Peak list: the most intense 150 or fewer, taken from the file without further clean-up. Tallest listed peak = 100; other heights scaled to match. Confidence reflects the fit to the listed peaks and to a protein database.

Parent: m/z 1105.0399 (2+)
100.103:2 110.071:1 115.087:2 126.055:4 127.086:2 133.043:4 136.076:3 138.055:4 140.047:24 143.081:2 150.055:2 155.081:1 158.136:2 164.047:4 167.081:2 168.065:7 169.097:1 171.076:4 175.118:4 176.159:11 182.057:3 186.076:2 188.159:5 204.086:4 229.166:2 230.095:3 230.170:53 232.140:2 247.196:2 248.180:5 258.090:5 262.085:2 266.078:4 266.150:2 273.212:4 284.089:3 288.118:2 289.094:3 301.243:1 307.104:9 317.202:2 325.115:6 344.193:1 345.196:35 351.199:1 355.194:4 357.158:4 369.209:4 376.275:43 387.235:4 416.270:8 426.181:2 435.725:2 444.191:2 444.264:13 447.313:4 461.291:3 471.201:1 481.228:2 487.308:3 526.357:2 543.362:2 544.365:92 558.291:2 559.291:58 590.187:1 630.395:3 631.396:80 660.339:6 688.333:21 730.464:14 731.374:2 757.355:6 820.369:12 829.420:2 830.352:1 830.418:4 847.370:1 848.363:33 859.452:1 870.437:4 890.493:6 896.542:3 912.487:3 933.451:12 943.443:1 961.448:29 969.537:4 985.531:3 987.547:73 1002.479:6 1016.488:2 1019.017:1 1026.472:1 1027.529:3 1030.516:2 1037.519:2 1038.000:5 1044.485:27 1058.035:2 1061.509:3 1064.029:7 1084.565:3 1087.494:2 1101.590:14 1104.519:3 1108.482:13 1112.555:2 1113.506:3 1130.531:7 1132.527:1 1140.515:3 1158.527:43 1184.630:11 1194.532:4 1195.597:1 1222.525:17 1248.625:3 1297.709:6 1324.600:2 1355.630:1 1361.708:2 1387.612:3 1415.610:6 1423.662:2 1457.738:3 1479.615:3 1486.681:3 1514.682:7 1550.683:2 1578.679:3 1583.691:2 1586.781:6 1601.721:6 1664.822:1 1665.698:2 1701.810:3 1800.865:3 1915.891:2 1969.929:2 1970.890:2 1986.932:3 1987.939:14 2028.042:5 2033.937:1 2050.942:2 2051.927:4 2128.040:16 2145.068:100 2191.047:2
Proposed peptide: (+229.16)-DVDEC(+57.02)LM(+15.99)NPC(+57.02)VSPAK(+229.16)
Confidence: 99%
PTMs: a TMT 6/10/11-plex tag on the N-terminus, carbamidomethylation on C5, oxidation on M7, carbamidomethylation on C10 and a TMT 6/10/11-plex tag on K15
Formula: C86[13C]8H155N21[15N]2O31S3
Mass error: +1.0 ppm
Explained intensity: 65%
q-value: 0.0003
Peak labels: 376.275 = y1, 447.313 = y2, 544.365 = y3, 631.396 = y4, 730.464 = y5, 890.493 = y6, 987.547 = y7, 1101.590 = y8, 1248.625 = y9, 1361.708 = y10, 345.196 = b1, 444.264 = b2, 559.291 = b3, 688.333 = b4, 848.363 = b5, 961.448 = b6, 1108.482 = b7, 1222.525 = b8, 1479.615 = b10, 1578.679 = b11, 1665.698 = b12, 526.357 = y3-H2O, 969.537 = y7-H2O, 1084.565 = y8-NH3, 1184.630 = y9-CH4SO, 1297.709 = y10-CH4SO, 1457.738 = y11-CH4SO, 1586.781 = y12-CH4SO, 1701.810 = y13-CH4SO, 830.352 = b5-H2O, 943.443 = b6-H2O, 1044.485 = b7-CH4SO, 1158.527 = b8-CH4SO, 1415.610 = b10-CH4SO, 1514.682 = b11-CH4SO, 317.202 = a1, 416.270 = a2, 660.339 = a4, 820.369 = a5, 933.451 = a6, 1194.532 = a8, 1550.683 = a11, 169.097 = internal PA, 230.095 = internal PC(+57.02)-CO, 258.090 = internal PC(+57.02), 262.085 = internal M(+15.99)N, 355.194 = internal VSPA, 357.158 = internal PC(+57.02)V, 444.191 = internal PC(+57.02)VS, 471.201 = internal NPC(+57.02)V, 133.043 = immonium C(cam), 230.170 = cleaved tag

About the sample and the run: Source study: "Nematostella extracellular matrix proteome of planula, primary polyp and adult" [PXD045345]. The sample derives from Nematostella vectensis. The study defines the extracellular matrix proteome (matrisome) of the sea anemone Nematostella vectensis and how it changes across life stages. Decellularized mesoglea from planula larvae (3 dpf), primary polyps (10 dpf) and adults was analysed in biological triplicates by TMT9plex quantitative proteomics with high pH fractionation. Experimental condition: material: decellularized mesoglea (extracellular matrix). Protein digestion was performed with trypsin. Recorded on Q Exactive.